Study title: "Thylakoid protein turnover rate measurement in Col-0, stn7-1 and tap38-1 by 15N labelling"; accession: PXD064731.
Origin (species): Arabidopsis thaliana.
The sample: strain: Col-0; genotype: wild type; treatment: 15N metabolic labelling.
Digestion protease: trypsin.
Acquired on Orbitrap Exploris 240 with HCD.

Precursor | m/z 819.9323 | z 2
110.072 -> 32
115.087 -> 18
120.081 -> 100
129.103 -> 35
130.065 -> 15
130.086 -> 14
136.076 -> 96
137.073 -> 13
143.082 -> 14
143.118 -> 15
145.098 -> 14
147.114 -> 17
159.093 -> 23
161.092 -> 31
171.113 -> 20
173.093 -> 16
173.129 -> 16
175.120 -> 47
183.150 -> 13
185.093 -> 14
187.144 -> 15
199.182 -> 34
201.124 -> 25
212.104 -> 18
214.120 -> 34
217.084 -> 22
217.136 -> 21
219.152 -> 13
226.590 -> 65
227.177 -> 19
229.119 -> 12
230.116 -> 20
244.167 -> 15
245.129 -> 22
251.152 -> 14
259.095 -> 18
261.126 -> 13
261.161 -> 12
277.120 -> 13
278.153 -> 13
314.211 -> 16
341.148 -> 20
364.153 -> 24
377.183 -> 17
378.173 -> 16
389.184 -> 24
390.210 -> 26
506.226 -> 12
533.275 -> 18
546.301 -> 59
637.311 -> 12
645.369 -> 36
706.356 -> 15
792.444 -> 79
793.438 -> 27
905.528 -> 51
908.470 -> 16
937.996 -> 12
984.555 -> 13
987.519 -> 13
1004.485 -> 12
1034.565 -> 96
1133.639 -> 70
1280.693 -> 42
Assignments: a2 (115.087), F immonium (120.081), b2 (143.082), y1 (175.120), int(VE-CO) (201.124), b3-H2O (212.104), int(GVG) (214.120), int(SE) (217.084), int(VE) (229.119), b3 (230.116), int(LF) (261.161), int(EF) (277.120), b4-H2O (341.148), int(SEF) (364.153), y4 (390.210), b5 (506.226), y6 (546.301), y7 (645.369), y8 (792.444), y9 (905.528), y10 (1034.565), y11 (1133.639), y12 (1280.693)
Peptide: AASEFVELFVGVGASR, 0.99
Mods: none
Molecular formula: C74H115N19O23
Calculated mass: 1637.8413 Da
Mass error: +5.3 ppm
Matched intensity: 50%
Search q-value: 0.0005
Precursor neutral mass: 1637.850 Da
Specificity: one end was not made by the enzyme